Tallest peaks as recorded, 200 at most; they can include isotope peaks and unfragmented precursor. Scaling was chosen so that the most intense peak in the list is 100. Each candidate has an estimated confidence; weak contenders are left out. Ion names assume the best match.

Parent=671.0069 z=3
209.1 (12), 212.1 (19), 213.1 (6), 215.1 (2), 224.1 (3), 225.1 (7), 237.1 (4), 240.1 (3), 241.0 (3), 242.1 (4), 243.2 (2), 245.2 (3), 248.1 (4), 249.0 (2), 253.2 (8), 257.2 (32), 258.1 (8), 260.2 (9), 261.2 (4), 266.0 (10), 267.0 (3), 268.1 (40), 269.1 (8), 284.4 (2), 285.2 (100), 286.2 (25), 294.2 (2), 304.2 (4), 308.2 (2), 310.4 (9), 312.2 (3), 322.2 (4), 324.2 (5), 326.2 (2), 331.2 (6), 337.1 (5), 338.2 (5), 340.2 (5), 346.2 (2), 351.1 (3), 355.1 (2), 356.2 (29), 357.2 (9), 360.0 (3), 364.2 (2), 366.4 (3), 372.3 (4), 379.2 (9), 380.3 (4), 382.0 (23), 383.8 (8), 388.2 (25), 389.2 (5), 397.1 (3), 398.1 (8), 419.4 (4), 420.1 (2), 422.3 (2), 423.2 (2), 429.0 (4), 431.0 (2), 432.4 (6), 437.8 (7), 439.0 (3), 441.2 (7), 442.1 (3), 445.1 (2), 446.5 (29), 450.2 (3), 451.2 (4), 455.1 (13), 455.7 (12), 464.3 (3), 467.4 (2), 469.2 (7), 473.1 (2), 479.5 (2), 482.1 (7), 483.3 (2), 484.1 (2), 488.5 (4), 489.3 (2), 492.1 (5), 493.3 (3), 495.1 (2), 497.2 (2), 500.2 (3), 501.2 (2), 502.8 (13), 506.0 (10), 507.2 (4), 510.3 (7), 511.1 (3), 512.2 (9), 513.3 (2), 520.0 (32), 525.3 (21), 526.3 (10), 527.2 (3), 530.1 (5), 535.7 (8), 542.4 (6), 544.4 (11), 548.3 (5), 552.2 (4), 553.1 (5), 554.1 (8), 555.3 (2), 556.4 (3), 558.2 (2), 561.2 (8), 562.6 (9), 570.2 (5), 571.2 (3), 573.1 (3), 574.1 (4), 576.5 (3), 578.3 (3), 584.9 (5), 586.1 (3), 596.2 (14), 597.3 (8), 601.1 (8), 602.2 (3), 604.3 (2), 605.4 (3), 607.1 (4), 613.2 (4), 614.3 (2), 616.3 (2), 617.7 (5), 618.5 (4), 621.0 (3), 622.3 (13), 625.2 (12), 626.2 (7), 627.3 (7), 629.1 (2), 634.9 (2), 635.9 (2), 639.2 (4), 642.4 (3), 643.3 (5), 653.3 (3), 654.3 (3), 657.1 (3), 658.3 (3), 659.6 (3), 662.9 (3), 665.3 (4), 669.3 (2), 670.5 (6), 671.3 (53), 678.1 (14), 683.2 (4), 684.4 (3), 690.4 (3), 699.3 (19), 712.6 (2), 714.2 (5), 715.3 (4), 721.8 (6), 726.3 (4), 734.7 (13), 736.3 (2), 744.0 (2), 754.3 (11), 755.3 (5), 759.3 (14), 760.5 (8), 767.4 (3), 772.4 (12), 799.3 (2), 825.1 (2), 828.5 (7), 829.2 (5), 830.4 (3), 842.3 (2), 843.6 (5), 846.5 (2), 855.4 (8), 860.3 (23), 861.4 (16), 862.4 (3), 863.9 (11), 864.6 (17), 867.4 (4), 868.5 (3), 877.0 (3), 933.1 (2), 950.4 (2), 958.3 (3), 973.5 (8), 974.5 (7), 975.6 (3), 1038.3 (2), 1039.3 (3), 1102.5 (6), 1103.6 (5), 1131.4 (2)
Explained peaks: y2 (260.2), y3 (331.2), y4 (388.2), y5 (525.3), y6 (596.2), y7 (759.3), y8 (860.3), y9 (973.5), y12++ (678.1), y16++ (863.9), b2 (285.2), b3 (356.2), b8++ (455.1), b9++ (520.0), b12-H2O++ (699.3), a2 (257.2), y17+++ or b17+++ (622.3), b3 iso1 (357.2), y4 iso1 (389.2), y7 iso1 (760.5), y8 iso1 (861.4)
Candidate peptides:
- FHALTSHDEITYAHGALK, 0.99
Elemental formula: C91H135N25O27 | Precursor error: +1.5 ppm | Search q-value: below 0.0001 | From protein: Fumarate hydratase class II (fumC, P07343) | Location: 263-280 | Organism: Bacillus subtilis | Precursor neutral mass: 2009.999 Da

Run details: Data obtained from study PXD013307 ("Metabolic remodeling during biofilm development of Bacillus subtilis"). Taxon: Bacillus subtilis subsp. subtilis NCIB 3610 = ATCC 6051 = DSM 10. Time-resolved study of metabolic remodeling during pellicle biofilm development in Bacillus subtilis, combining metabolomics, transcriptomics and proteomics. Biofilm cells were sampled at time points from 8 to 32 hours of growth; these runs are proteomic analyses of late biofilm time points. The sample: strain: NCIB 3610; material: pellicle biofilm cells; time: 32 h. enzyme=trypsin. Fragmentation was carried out by HCD. Fragment masses are of low resolution, good to about 0.5 m/z.